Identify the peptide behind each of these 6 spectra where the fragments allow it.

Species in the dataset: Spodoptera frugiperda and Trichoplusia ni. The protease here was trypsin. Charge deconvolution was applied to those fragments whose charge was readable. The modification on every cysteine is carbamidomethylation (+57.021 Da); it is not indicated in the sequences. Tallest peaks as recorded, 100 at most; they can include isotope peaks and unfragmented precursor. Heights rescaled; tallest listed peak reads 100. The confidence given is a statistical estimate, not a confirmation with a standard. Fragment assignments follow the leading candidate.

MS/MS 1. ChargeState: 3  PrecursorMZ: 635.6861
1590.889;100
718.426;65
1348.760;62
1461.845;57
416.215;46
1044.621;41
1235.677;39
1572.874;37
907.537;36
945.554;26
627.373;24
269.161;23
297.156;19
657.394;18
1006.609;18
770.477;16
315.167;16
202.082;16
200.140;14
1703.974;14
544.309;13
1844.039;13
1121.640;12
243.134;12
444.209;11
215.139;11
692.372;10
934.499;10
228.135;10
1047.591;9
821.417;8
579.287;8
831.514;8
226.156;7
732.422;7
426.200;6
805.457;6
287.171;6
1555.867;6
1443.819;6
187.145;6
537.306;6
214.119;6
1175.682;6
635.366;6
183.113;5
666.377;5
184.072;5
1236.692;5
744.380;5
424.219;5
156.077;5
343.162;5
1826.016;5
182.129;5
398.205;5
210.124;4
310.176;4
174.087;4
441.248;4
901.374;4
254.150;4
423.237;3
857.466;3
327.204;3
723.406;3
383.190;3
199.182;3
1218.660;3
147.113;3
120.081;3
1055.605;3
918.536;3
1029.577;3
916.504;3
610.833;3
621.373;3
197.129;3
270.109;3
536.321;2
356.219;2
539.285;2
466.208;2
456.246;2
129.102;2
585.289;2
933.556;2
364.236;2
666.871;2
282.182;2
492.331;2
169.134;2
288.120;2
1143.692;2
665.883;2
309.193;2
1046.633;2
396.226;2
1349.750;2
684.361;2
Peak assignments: y1 at 147.113, y4 at 416.215, y5 at 544.309, y6 at 657.394, y7 at 770.477, y8 at 907.537, y9 at 1006.609, y10 at 1121.640, y11 at 1235.677, y12 at 1348.760, y13 at 1461.845, y14 at 1590.889, y15 at 1703.974, b2 at 202.082, b3 at 315.167, b4 at 444.209, y1-H2O at 129.102, y4-H2O at 398.205, y11-NH3 at 1218.660, y12-H2O^2 at 665.883, y12-NH3^2 at 666.377, y14-H2O at 1572.874, b2-H2O at 184.072, b3-H2O at 297.156, b4-H2O at 426.200, b5-H2O at 539.285, a2 at 174.087, a3 at 287.171, internal TI-CO at 187.145, internal TI-H2O at 197.129, internal IN-CO at 200.140, internal TI at 215.139, internal KP at 226.156, internal IN at 228.135, internal IE at 243.134, internal PGD at 270.109, internal IND at 343.162, internal IEI at 356.219, internal HIL at 364.236, internal IIND at 456.246, internal NDVH at 466.208, internal HILK at 492.331
Hits: {"(carb)-GTIEIINDVHILKPGDK": "45%"}
Observed mass: 1904.036 Da

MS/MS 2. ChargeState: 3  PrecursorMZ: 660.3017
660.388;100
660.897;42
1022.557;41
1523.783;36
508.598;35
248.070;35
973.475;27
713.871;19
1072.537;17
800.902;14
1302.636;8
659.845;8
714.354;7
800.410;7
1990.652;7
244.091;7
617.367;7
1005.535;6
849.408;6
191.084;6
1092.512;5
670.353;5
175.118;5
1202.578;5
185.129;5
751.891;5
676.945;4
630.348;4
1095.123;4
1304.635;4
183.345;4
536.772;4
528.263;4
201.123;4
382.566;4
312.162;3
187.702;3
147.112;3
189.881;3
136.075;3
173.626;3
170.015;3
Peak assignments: y1 at 175.118, y6 at 714.354, y9 at 973.475, y10 at 1072.537, y10^2 at 536.772, y12 at 1302.636, y14^2 at 751.891, y15^2 at 800.410, b2 at 248.070, y10-NH3^2 at 528.263
Hits: {"SCMPSITEVSATHSDSLR as its M+1 isotope": "90%"}
Modified residues: only the fixed ones; Theoretical neutral mass: 1976.8932 Da; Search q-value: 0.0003; Observed mass: 1977.883 Da (M+1 peak)

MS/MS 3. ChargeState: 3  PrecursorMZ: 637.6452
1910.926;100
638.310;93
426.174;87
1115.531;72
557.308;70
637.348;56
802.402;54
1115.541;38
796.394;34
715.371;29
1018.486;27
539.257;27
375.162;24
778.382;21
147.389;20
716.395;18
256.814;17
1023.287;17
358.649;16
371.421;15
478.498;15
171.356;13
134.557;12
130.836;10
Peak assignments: y5 at 557.308, y7 at 715.371, y8 at 802.402, y10 at 1018.486, y11 at 1115.531, b4 at 426.174, b5 at 539.257, b7 at 796.394, b7-H2O at 778.382, prec at 1910.926
Hits: {"RN(-nh3)GDIKEPSESSAPTSPR": "35%"}
Observed mass: 1909.914 Da

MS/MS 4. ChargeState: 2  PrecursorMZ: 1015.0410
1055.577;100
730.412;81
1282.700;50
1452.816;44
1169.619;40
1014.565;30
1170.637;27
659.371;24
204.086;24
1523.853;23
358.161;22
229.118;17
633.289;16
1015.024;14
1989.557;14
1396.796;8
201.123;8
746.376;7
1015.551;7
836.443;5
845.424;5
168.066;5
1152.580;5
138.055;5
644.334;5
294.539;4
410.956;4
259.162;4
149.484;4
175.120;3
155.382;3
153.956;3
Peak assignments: y1 at 175.120, y5 at 659.371, y6 at 730.412, y9 at 1055.577, y10 at 1169.619, y11 at 1282.700, y13 at 1452.816, y14 at 1523.853, b2 at 229.118, b3 at 358.161, b6 at 633.289, b7 at 746.376, y10-NH3 at 1152.580, a2 at 201.123
Hits: {"DLEFAGLLNPLDAPHHLR as its M+1 isotope": "99%"}
Modified residues: none; Theoretical neutral mass: 2027.0589 Da; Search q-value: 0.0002; Observed mass: 2028.067 Da (M+1 peak)

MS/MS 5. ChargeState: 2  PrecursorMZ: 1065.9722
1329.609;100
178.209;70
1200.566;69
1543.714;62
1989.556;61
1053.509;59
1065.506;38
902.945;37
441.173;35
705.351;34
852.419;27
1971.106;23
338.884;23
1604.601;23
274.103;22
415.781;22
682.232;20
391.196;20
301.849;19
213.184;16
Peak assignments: y3 at 391.196, y7 at 705.351, y8 at 852.419, y10 at 1053.509, y11 at 1200.566, y12 at 1329.609, y14 at 1543.714, internal DPNN at 441.173
Hits: {"FDPNNDVEFSNFGGSLSER": "90%"}
Modified residues: none; Theoretical neutral mass: 2129.9290 Da; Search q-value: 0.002; Observed mass: 2129.930 Da

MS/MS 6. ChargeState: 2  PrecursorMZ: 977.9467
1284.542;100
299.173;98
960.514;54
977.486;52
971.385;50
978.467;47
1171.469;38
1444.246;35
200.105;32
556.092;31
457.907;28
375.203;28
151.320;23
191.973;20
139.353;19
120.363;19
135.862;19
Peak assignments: y8 at 971.385, y10 at 1171.469, y11 at 1284.542, b2 at 200.105, b3 at 299.173
Hits: {"QAVLCVLAEN(deam)CDEAAYK": "80%"}
Observed mass: 1953.879 Da